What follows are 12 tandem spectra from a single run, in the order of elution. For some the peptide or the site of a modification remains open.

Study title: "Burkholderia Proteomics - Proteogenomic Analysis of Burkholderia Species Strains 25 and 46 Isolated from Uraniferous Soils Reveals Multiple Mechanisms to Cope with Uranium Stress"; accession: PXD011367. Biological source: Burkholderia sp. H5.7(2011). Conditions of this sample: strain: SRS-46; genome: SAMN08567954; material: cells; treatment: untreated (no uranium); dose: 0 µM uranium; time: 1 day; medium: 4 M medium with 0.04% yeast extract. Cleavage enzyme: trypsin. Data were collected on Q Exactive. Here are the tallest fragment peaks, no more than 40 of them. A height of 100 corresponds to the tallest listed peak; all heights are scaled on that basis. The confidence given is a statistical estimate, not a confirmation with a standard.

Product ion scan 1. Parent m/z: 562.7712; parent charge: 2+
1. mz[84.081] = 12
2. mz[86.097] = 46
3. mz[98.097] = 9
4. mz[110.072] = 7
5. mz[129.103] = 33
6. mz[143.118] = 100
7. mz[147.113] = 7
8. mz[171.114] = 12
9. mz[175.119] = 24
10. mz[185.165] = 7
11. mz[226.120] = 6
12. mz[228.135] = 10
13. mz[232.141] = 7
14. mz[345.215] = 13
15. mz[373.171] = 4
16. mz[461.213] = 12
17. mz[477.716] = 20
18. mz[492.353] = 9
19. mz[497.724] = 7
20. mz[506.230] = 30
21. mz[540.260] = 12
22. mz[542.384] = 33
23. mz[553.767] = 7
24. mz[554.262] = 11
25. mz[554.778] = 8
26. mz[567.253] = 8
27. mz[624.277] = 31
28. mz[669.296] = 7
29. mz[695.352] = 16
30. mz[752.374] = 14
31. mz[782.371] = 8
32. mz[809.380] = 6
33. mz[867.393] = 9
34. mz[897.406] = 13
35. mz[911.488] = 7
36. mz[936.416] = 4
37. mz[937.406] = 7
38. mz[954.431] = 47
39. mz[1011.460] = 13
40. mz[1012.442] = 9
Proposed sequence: IGSDKYND(cam)R
Assignment confidence: likely
Annotation:
143.118	a2
954.431	y7
86.097	L/I immonium
624.277	y4
506.230	y8²⁺
175.119	y1
477.716	y7²⁺
752.374	y5
1011.460	y8
461.213	y3
84.081	K-NH3 immonium
171.114	b2
554.262	prec-NH3²⁺
867.393	y6
553.767	prec-H2O²⁺
497.724	y8-NH3²⁺
937.406	y7-NH3
936.416	y7-H2O
373.171	b4

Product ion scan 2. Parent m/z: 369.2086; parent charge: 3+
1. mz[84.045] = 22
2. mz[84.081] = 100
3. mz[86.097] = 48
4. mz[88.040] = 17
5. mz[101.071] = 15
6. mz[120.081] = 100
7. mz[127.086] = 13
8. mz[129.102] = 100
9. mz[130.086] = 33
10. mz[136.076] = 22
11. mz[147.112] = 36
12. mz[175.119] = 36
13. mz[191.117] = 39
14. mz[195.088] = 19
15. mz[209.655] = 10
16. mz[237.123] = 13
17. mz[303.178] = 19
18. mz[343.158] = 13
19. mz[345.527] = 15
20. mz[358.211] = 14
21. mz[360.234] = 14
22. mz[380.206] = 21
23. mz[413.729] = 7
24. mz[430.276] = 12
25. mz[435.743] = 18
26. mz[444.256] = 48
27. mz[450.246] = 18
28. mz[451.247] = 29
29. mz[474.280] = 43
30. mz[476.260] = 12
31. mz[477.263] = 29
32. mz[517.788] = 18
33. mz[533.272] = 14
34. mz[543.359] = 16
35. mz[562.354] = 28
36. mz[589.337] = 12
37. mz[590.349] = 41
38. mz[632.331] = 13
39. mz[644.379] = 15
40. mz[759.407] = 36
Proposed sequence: AFKDAVNK(cam)R
Assignment confidence: very likely
Intensity explained: 49% | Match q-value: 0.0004 | From protein: Bacterial DNA-binding family protein (hupB, A0A081V8L5) | Residues: 84-92 | Residues whose order the peaks leave open: none
Annotation:
120.081	F immonium
84.081	K-NH3 immonium
444.256	y7²⁺
474.280	y3
191.117	a2
759.407	y6
175.119	y1
380.206	y6²⁺
517.788	y8²⁺
435.743	y7-NH3²⁺
88.040	D immonium
644.379	y5
345.527	y8³⁺
533.272	b5
360.234	y2
632.331	b6

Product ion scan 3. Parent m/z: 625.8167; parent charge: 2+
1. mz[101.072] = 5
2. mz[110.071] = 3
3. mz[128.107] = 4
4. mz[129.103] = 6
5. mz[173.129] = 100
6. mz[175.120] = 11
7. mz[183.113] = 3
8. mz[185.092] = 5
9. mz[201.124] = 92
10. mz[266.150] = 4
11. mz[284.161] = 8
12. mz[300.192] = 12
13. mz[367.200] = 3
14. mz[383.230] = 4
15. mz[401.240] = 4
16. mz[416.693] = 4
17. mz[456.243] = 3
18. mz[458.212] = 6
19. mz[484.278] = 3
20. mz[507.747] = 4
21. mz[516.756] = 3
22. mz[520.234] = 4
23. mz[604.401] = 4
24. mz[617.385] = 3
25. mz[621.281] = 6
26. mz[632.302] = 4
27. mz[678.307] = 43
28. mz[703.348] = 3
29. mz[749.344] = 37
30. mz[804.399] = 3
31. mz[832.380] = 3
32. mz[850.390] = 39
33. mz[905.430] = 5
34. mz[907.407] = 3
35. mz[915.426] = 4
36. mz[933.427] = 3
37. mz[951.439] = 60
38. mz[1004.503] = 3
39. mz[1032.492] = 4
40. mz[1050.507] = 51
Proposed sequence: TVVTTAGTTS(fo)ER
Assignment confidence: toss-up
Other candidates: TVVTTAGTT(fo)SER, long shot
Same sequence; the site is what is uncertain.
Annotation for the first candidate:
173.129	a2
201.124	b2
951.439	y9
1050.507	y10
678.307	y6
850.390	y8
749.344	y7
300.192	b3
175.120	y1
621.281	y5
520.234	y4
416.693	y8-H2O²⁺
383.230	b4-H2O
401.240	b4
1032.492	y10-H2O
933.427	y9-H2O
484.278	b5-H2O
832.380	y8-H2O
183.113	b2-H2O
516.756	y10-H2O²⁺

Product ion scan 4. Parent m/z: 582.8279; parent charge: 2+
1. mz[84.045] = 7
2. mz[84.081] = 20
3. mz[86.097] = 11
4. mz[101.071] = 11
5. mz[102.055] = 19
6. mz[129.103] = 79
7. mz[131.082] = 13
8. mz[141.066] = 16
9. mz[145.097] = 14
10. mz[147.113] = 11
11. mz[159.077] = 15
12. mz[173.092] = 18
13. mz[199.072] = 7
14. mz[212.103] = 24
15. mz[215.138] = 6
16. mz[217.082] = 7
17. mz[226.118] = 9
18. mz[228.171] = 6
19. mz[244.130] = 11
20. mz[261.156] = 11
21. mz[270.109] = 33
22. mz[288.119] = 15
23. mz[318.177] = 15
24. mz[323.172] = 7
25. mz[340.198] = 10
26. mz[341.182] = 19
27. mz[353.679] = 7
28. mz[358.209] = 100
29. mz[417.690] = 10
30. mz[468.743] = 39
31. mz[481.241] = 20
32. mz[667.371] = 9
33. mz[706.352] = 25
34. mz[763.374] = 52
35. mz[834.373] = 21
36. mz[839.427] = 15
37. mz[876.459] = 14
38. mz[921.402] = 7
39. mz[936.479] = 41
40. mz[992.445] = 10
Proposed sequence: KVPGGYSLSGAK isolated at M+1
Assignment confidence: likely
Annotation:
129.103	y1-H2O
936.479	y10
468.743	y10²⁺
84.081	K-NH3 immonium
839.427	y9
86.097	L/I immonium
147.113	y1
228.171	b2

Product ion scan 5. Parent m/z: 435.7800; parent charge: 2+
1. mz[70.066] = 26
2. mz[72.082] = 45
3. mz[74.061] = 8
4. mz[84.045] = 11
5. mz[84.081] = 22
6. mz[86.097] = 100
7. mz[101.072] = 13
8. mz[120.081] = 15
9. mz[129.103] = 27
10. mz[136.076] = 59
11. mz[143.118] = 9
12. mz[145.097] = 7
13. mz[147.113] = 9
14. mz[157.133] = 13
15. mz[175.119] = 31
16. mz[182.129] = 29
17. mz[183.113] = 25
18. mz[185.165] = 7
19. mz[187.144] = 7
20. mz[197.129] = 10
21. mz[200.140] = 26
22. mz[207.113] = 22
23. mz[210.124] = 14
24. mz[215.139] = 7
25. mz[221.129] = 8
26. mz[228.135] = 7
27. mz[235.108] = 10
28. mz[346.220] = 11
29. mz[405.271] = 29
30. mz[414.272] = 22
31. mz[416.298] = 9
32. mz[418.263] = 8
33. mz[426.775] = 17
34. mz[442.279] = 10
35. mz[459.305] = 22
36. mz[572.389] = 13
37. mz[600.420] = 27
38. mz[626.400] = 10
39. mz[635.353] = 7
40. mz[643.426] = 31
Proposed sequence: QVALIK(carb)R
Assignment confidence: very likely
Intensity explained: 46% | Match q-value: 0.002 | Residues whose order the peaks leave open: Q1-V2
Annotation:
86.097	L/I immonium
72.082	V immonium
643.426	y5
175.119	y1
200.140	a2
459.305	y3
426.775	prec-H2O²⁺
210.124	b2-H2O
101.072	a1
572.389	y4
84.045	Q-NH3 immonium
346.220	y2
442.279	y3-NH3
626.400	y5-NH3
228.135	b2

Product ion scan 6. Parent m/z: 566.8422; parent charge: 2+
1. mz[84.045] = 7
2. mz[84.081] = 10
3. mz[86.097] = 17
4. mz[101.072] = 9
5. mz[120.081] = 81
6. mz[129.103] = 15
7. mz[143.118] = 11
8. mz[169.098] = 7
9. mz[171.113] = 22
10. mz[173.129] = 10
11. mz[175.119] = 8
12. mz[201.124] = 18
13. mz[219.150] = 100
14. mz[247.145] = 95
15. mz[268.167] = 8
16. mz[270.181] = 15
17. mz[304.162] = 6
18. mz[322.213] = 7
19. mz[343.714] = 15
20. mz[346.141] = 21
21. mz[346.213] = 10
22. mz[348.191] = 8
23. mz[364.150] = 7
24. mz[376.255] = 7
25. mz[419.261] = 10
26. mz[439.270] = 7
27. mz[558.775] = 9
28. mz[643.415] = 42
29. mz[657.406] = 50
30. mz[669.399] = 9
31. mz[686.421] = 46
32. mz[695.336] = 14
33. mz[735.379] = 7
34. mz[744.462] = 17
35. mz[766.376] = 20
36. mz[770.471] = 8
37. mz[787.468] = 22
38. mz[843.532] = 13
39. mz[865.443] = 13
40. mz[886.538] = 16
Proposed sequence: VFVTPAVK(carb)TK
Assignment confidence: toss-up
Annotation:
219.150	a2
247.145	b2
120.081	F immonium
686.421	y6
171.113	internal-AV
787.468	y7
201.124	internal-VT
886.538	y8
129.103	y1-H2O
343.714	y6²⁺
143.118	internal-AV-CO
346.213	b3
419.261	y3
84.081	K-NH3 immonium
173.129	internal-VT-CO
669.399	y6-NH3
348.191	internal-FVT
268.167	internal-PAV
169.098	internal-PA
439.270	internal-PAVK(carb)

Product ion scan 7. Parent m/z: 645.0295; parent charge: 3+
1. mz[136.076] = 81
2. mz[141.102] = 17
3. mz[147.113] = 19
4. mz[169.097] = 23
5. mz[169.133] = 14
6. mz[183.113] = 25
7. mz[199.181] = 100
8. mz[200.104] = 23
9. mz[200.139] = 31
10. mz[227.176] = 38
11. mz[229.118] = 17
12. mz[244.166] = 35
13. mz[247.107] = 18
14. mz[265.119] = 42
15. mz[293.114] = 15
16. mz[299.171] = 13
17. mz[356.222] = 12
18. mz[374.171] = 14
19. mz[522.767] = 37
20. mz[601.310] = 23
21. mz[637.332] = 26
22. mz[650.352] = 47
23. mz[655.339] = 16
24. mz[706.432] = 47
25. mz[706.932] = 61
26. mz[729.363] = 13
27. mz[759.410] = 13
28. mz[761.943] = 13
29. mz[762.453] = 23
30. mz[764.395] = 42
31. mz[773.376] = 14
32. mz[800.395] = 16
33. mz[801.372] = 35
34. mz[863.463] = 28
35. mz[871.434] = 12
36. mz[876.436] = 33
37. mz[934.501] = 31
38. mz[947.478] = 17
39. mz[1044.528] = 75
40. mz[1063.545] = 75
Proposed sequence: EYVEPVDDKKLLTAAIK isolated at M+1
Assignment confidence: long shot
Annotation:
136.076	Y immonium
706.932	y13²⁺ isotope
706.432	y13²⁺
265.119	a2
147.113	y1
293.114	b2
374.171	b3-H2O
761.943	y14-H2O²⁺

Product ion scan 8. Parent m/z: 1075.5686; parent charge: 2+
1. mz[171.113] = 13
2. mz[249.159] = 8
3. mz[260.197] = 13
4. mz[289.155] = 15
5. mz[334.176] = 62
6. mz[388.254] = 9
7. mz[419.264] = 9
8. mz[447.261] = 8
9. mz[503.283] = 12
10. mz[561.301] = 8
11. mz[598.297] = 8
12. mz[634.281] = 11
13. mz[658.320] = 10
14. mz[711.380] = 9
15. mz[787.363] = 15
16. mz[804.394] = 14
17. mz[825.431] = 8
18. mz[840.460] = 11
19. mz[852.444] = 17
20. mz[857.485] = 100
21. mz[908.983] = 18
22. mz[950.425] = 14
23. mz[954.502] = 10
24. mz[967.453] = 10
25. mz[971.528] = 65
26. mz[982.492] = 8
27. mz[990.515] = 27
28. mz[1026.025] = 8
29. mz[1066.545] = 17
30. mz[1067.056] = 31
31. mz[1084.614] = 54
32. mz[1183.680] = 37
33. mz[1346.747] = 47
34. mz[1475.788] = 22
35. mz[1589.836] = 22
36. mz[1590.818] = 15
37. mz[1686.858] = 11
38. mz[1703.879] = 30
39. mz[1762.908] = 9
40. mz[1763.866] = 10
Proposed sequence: VAYID(cam)NAYVLNPTRDQIK
Assignment confidence: likely
Annotation:
857.485	y7
971.528	y8
334.176	b3
1084.614	y9
1346.747	y11
1183.680	y10
1067.056	prec-NH3²⁺
1703.879	y14
990.515	y16²⁺
908.983	y15²⁺
852.444	y14²⁺
787.363	b7-NH3
804.394	b7
950.425	b8-NH3
171.113	b2
260.197	y2
503.283	y4
1686.858	y14-NH3
840.460	y7-NH3
967.453	b8
954.502	y8-NH3
388.254	y3
711.380	internal-PTRDQI
419.264	a4
598.297	internal-PTRDQ
447.261	b4
1026.025	y17²⁺

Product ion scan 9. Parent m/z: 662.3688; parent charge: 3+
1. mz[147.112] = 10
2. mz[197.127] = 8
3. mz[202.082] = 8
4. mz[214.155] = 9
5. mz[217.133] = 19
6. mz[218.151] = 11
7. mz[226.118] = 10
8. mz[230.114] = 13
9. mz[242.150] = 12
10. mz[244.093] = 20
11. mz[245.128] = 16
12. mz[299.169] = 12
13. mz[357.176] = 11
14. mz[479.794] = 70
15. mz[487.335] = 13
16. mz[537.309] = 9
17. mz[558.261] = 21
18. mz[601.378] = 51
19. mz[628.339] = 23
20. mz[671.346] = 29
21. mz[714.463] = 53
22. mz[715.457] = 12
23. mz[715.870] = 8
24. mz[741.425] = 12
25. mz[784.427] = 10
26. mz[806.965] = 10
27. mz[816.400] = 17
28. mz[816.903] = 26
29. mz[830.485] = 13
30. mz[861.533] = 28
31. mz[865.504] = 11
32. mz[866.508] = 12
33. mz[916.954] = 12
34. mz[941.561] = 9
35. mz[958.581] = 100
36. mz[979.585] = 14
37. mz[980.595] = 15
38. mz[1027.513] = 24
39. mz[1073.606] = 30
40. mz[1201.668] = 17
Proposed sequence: (carb)-SNKGQLLQDPFLNALRK
Assignment confidence: likely
Other candidates: SNK(carb)GQLLQDPFLNALRK, long shot
Same sequence; the site is what is uncertain.
From protein: RNA-binding protein Hfq (hfq, A0A0J5WX68) | Residues: 2-18
Annotation for the first candidate:
958.581	y8
479.794	y8²⁺
714.463	y6
601.378	y5
1073.606	y9
671.346	b6
861.533	y7
1027.513	b9
558.261	b5
244.093	internal-QD
217.133	internal-PF-CO
1201.668	y10
245.128	internal-PF
487.335	y4
242.150	internal-QL
299.169	internal-GQL
357.176	internal-LQD
806.965	y14²⁺
784.427	b7
147.112	y1
537.309	y9²⁺
214.155	internal-QL-CO
941.561	y8-NH3

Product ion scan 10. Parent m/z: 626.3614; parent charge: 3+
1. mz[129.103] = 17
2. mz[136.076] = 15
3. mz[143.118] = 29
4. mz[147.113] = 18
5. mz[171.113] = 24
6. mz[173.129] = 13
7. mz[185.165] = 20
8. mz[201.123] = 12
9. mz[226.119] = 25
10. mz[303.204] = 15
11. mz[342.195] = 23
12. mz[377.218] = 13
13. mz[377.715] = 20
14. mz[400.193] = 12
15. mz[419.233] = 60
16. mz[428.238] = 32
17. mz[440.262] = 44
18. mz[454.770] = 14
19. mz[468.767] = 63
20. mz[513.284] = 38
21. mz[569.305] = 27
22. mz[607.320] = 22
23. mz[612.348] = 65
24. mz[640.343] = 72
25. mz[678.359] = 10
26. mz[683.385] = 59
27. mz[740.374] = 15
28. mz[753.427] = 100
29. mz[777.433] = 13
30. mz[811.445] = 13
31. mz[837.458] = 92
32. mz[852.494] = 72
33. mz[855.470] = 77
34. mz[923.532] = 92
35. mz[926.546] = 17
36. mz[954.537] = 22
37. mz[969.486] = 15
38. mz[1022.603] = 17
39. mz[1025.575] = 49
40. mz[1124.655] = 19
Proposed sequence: none found

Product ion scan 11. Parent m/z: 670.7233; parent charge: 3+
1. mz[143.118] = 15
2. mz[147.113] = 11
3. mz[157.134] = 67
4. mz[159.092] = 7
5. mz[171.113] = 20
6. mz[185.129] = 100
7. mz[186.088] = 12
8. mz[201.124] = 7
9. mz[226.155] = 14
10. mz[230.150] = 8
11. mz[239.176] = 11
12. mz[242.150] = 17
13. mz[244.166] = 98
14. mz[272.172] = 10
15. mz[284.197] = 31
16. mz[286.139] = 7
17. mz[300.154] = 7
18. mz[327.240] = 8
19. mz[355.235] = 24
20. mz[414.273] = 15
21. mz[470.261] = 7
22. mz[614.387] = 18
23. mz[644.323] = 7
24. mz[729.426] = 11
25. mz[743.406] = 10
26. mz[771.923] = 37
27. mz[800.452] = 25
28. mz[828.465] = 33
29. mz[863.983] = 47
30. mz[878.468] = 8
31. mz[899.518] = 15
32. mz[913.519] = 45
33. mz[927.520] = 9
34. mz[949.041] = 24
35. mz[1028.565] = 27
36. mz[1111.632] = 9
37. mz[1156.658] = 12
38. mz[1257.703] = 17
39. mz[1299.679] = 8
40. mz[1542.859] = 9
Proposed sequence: unidentified

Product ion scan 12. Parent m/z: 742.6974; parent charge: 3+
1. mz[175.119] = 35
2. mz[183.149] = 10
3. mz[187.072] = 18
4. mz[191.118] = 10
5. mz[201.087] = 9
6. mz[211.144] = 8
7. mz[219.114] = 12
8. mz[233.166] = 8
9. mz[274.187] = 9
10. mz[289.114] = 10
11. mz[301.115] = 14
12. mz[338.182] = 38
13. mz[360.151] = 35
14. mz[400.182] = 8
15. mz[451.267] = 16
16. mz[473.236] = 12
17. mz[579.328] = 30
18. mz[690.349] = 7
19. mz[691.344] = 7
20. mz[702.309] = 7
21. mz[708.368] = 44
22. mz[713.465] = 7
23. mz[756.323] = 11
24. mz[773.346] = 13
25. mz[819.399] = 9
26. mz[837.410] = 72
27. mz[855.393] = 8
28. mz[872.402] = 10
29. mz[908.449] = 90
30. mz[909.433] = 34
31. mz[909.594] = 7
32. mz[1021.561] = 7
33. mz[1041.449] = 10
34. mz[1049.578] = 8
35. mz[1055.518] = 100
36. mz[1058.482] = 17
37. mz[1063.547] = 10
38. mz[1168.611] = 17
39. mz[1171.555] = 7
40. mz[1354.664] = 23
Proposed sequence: no reliable match